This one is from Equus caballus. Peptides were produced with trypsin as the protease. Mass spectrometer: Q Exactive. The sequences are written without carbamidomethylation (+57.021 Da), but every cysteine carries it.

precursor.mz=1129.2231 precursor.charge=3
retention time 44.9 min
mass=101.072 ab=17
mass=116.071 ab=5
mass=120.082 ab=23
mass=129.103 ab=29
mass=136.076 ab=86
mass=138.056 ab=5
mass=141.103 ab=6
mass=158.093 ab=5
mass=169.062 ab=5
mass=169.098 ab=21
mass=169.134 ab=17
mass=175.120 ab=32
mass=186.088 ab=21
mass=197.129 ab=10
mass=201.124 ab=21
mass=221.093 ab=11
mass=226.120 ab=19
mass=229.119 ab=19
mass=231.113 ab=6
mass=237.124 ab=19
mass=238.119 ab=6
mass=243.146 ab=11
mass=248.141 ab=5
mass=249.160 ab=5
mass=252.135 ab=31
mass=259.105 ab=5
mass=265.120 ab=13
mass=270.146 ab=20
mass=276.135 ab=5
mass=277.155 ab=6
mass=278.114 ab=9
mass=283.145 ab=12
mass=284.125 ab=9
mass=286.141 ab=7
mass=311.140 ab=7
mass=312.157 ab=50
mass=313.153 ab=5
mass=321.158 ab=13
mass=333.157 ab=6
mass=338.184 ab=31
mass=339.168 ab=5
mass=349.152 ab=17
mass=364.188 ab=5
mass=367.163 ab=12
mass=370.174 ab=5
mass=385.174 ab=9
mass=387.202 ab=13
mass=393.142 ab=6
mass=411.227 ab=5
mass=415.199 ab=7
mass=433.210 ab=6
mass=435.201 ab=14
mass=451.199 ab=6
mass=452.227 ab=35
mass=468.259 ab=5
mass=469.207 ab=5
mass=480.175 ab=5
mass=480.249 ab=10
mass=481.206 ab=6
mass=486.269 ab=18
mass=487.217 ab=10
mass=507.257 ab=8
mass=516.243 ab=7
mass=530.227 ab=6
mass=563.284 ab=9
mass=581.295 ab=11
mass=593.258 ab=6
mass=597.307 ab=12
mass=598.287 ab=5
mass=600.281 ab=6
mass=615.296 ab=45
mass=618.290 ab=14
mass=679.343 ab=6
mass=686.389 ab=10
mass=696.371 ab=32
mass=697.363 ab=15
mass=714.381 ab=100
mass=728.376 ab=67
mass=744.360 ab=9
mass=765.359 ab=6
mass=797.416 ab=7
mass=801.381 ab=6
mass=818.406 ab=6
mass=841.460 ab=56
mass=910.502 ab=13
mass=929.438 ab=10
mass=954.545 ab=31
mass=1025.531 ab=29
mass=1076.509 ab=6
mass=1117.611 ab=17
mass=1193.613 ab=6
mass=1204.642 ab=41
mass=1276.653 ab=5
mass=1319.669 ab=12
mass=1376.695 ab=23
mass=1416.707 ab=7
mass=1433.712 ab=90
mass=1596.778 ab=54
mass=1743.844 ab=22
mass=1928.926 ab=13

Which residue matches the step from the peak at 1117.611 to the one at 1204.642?
The observed gap, 87.031, agrees with the residue mass of serine (S), 87.032.

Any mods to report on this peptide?
No, none.

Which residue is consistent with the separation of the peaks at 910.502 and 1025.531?
A residue mass of 115.027, that of aspartate (D), matches the observed gap of 115.029.

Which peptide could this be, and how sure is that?
VEGSNKVPVDPATYGQFYGGDSYIILYNYR
Probability correct: 99%

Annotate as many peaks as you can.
{"y1": 175.120, "y2": 338.184, "y3": 452.227, "y4": 615.296, "y5": 728.376, "y6": 841.460, "y7": 954.545, "y8": 1117.611, "y9": 1204.642, "y10": 1319.669, "y11": 1376.695, "y12": 1433.712, "y13": 1596.778, "y14": 1743.844, "y16": 1928.926, "b2": 229.119, "b3": 286.141, "b5": 487.217, "b7": 714.381, "b9": 910.502, "b10": 1025.531, "b12": 1193.613, "y1-NH3": 158.093, "y2-NH3": 321.158, "y3-NH3": 435.201, "b5-H2O": 469.207, "b6-NH3": 598.287, "b7-H2O": 696.371, "b13-H2O": 1276.653, "a2": 201.124, "a7": 686.389, "PA-CO internal": 141.103, "PA internal": 169.098, "VP-CO internal": 169.134, "GQ internal": 186.088, "VP internal": 197.129, "YG internal": 221.093, "TY-CO internal": 237.124, "NK internal": 243.146, "QF-CO internal": 248.141, "YI-CO internal": 249.160, "PAT-H2O internal": 252.135, "GSN internal": 259.105, "TY internal": 265.120, "PAT internal": 270.146, "QF internal": 276.135, "YI internal": 277.155, "YN internal": 278.114, "FY-CO internal": 283.145, "DPA internal": 284.125, "FY internal": 311.140, "PVD internal": 312.157, "GQF internal": 333.157, "YGQ internal": 349.152, "SYI internal": 364.188, "DPAT internal": 385.174, "GSNK internal": 387.202, "YGGD internal": 393.142, "VPVD internal": 411.227, "PATY internal": 433.210, "PVDPA internal": 480.249, "PVDPAT internal": 581.295, "PATYGQ internal": 618.290, "imm Q": 101.072, "imm F": 120.082, "imm Y": 136.076}